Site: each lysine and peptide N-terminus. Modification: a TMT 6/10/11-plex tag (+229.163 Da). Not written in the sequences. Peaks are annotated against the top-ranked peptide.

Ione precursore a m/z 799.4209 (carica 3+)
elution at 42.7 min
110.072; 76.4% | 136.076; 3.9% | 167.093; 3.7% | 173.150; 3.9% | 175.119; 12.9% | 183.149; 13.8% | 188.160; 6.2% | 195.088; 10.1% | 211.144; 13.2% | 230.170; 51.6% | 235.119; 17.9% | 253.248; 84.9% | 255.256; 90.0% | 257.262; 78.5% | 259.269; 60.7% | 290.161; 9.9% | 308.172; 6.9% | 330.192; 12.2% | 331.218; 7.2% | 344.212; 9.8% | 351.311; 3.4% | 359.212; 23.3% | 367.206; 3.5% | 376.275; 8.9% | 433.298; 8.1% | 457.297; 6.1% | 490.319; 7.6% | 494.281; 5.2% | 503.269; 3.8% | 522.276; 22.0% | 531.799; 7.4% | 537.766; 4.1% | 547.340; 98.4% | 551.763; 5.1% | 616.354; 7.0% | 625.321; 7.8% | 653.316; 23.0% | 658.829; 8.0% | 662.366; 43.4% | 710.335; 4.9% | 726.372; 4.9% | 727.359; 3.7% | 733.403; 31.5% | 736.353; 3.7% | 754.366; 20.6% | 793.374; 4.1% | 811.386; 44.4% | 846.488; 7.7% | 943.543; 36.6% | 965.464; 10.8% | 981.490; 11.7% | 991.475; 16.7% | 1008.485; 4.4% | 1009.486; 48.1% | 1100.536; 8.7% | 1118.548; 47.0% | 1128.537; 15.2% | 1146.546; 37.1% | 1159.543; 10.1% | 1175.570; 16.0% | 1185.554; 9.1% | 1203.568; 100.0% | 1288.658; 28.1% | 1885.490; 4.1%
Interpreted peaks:
mz,ion
110.072,immonium H
136.076,immonium Y
167.093,HG-CO internal
183.149,PL-CO internal
195.088,HG internal
211.144,PL internal
230.170,intact tag
235.119,HP internal
308.172,HGI internal
331.218,a1+
359.212,b1+
367.206,y6++
376.275,y1+
433.298,y2+
490.319,y3+
494.281,a2+
522.276,b2+
547.340,y4+
625.321,a3+
653.316,b3+
658.829,b10++
662.366,y5+
726.372,a4+
727.359,b11++
733.403,y6+
736.353,b4-H2O+
754.366,b4+
793.374,b5-H2O+
811.386,b5+
846.488,y7+
943.543,y8+
981.490,a7+
991.475,b7-H2O+
1009.486,b7+
1118.548,a8+
1128.537,b8-H2O+
1146.546,b8+
1175.570,a9+
1185.554,b9-H2O+
1203.568,b9+
Putative peptide: EYMTGPTHGIHPLAN[+0.9840]GGGK, 99%
Monoisotopic mass: 2395.2360 Da
Bonds covered: 17 of 18
Species: Pisum sativum
Measured neutral mass: 2395.241 Da
Order not shown by the fragments: P6-T7

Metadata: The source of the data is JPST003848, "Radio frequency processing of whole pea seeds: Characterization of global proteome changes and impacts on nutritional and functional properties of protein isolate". The origin of the sample is Lathyrus oleraceus subsp. oleraceus. Recorded for this sample: material: seed protein isolate. The peptides result from digestion with trypsin. Acquisition instrument: Q Exactive.